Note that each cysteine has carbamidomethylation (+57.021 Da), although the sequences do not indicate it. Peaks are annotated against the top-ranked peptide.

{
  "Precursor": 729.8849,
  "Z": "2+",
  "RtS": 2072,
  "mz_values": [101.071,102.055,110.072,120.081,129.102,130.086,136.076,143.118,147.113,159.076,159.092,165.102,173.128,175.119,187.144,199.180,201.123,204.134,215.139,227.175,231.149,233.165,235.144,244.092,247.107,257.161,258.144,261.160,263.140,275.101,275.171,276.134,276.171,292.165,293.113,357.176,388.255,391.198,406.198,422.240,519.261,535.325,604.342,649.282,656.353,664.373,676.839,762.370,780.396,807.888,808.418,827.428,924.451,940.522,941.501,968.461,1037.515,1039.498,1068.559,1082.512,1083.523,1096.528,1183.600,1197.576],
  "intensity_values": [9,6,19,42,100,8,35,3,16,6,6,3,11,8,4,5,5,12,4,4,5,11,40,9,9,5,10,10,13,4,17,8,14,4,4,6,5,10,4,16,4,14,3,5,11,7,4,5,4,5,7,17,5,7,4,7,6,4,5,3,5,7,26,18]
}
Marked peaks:
147.113	y1
275.171	y2
422.240	y3
535.325	y4
664.373	y5
827.428	y6
940.522	y7
1068.559	y8
1183.600	y9
656.353	y10++
276.171	b2
391.198	b3
519.261	b4
924.451	b7
1037.515	b8
129.102	y1-H2O
130.086	y1-NH3
257.161	y2-H2O
258.144	y2-NH3
357.176	int DQI
406.198	int IYE
101.071	Imm-Q
102.055	Imm-E
120.081	Imm-F
136.076	Imm-Y
Possible identities: {"FKDQIYEIFQK": 0.99}
Mods: none; Theoretical neutral mass: 1457.7555 Da; Precursor mass error: -0.2 ppm; Organism: Homo sapiens; Order taken from the database: none

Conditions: Biological source: Homo sapiens. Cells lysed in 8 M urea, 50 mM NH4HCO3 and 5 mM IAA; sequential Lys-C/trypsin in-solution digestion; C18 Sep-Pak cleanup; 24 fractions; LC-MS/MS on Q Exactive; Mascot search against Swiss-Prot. How were the ions fragmented? By HCD.